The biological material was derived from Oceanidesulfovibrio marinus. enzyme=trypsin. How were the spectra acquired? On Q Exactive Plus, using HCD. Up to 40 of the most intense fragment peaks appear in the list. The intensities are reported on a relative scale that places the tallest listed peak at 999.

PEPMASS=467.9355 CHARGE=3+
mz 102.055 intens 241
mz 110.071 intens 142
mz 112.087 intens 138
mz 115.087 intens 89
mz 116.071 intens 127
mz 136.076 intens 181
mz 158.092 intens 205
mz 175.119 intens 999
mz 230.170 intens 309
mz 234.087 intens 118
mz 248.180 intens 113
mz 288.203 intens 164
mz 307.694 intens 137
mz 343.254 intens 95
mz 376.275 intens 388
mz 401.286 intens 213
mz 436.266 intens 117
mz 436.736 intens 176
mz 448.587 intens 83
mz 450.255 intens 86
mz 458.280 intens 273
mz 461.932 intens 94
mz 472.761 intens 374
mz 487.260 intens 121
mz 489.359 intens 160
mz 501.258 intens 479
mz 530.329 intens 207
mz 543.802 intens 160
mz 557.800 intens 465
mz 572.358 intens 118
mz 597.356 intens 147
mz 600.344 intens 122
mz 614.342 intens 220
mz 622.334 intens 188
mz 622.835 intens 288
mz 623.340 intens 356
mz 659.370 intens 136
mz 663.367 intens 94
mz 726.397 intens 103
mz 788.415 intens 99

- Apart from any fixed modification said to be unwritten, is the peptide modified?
  Yes, a TMT 6/10/11-plex tag on the N-terminus.

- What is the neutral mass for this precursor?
  1400.785 Da. Working: subtract the proton mass 1.00728 from the m/z, then multiply by 3.

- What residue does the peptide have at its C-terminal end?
  Arginine (R).

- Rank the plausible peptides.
  #1 [TMT6plex]-IDREEELLR (0.99)

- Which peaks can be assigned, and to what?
  y1 175.119
b6 2+ 501.258
b7 2+ 557.800
y7 2+ 472.761
cleaved tag 230.170
b2 458.280
Imm-E 102.055
b8 2+ 614.342
y3 401.286
y4 530.329
y1-NH3 158.092
b5 2+ 436.736
y2 288.203
b3-NH3 597.356
Imm-R-NH3 112.087
b3 2+ 307.694
y5 659.370
b4-NH3 726.397
y6 788.415
b1 343.254
p-H2O 3+ 461.932

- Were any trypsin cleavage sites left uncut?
  It contains 1, located after R3.

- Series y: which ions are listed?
  y1, y2, y3, y4, y5, y6 and y7.